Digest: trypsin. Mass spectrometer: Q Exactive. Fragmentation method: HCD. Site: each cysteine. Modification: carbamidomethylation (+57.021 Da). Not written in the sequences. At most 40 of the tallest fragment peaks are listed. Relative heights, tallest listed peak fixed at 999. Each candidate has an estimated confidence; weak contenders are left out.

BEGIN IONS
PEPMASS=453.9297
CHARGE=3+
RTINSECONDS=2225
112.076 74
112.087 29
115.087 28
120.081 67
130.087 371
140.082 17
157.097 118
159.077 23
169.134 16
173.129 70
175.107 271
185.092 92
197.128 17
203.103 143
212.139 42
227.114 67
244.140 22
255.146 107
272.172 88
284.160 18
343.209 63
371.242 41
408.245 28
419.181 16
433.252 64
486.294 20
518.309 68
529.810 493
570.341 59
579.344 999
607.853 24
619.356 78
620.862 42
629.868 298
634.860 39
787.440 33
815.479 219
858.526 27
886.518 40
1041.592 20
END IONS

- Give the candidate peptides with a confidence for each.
  TTVSRPVTFVPR
Confidence: firm

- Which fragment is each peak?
  112.087 imm. R-17 | 120.081 imm. F | 169.134 internal PV-28 | 175.107 a2 | 185.092 b2-18 | 197.128 internal PV | 203.103 b2 | 244.140 internal SR | 255.146 y2-17 | 272.172 y2 | 284.160 b3-18 | 343.209 internal VSR | 371.242 y3 | 408.245 y7(2+) | 486.294 y8(2+) | 518.309 y4 | 529.810 y9(2+) | 570.341 y10-18(2+) | 579.344 y10(2+) | 619.356 y5 | 620.862 y11-18(2+) | 629.868 y11(2+) | 815.479 y7 | 1041.592 y9-17

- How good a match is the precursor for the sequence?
  The theoretical value, m/z 453.9296, yields a relative error of +0.2 ppm.

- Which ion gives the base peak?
  The signal at m/z 579.344 corresponds to y10(2+), namely the last 10 residues (VSRPVTFVPR), charge 2+.